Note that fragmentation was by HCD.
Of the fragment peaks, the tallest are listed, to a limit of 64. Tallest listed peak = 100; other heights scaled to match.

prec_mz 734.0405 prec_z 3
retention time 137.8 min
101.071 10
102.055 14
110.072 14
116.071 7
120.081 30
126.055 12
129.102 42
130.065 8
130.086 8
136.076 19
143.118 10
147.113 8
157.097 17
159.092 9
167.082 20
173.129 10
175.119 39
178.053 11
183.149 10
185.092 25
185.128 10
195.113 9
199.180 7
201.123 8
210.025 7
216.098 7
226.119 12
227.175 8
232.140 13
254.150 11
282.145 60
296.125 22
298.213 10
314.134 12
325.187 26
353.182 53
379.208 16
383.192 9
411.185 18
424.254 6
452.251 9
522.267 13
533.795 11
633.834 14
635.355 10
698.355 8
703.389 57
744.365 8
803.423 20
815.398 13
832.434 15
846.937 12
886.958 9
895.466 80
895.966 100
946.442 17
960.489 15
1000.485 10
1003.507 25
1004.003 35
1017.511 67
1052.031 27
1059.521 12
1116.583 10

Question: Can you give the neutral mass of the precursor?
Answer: The calculation (m/z − 1.00728) × 3 returns 2199.100 Da.

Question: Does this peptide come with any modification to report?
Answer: None to report.

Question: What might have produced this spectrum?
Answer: PPSEPSPLEAEFQRLPSYR
Confidence in the match: near certain, 99%
Also possible: none found

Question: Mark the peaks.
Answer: 895.966 -> y15++ M+1 | 895.466 -> y15++ | 282.145 -> b3+ | 175.119 -> y1+ | 1004.003 -> y17++ M+1 | 120.081 -> immonium F | 1052.031 -> y18++ | 1003.507 -> y17++ | 296.125 -> int(PSE-H2O) | 803.423 -> y13++ | 136.076 -> immonium Y | 411.185 -> b4+ | 633.834 -> y10++ | 102.055 -> immonium E | 522.267 -> y4+ | 314.134 -> int(PSE) | 846.937 -> y14++ | 533.795 -> y8++ | 254.150 -> a3+ | 101.071 -> immonium Q | 635.355 -> y5+ | 886.958 -> y15-NH3++ | 383.192 -> a4+ | 195.113 -> b2+ | 698.355 -> y11++

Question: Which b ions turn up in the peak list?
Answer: b2, b3 and b4.

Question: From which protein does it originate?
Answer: Receptor-type tyrosine-protein phosphatase C (PTPRC, P08575), residues 937 to 955.